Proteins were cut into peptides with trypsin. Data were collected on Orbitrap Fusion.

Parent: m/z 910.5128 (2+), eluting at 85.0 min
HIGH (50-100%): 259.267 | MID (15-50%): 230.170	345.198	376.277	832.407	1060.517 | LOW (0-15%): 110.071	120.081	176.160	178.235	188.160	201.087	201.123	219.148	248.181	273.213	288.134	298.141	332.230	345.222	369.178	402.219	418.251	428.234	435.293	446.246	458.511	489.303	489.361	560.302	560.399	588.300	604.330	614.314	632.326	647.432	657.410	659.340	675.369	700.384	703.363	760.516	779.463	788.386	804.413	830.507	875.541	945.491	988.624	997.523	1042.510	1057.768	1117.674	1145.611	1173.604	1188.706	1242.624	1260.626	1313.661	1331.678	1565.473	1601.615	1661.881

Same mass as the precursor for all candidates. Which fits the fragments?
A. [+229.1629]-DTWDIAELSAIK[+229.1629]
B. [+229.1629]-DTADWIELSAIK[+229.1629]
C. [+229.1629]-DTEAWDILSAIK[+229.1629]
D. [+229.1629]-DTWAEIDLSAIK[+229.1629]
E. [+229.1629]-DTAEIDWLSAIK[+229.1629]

The peptide is [+229.1629]-DTWAEIDLSAIK[+229.1629] (D).

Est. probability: 99%
Fragment annotation: {"1060.517": "b(7)", "832.407": "b(5)", "230.170": "intact tag", "376.277": "y(1)", "345.198": "b(1)", "703.363": "b(4)", "446.246": "b(2)", "632.326": "b(3)", "760.516": "y(5)", "604.330": "a(3)", "489.361": "y(2)", "647.432": "y(4)", "1173.604": "b(8)", "418.251": "a(2)", "875.541": "y(6)", "945.491": "b(6)", "560.399": "y(3)", "1188.706": "y(9)", "675.369": "a(4)", "804.413": "a(5)", "1260.626": "b(9)", "988.624": "y(7)", "1242.624": "b(9)-H2O", "1313.661": "b(10)-H2O", "1331.678": "b(10)", "1117.674": "y(8)", "1042.510": "b(7)-H2O", "1145.611": "a(8)", "614.314": "b(3)-H2O", "201.087": "int AE", "428.234": "b(2)-H2O", "288.134": "int TW", "201.123": "int LS"}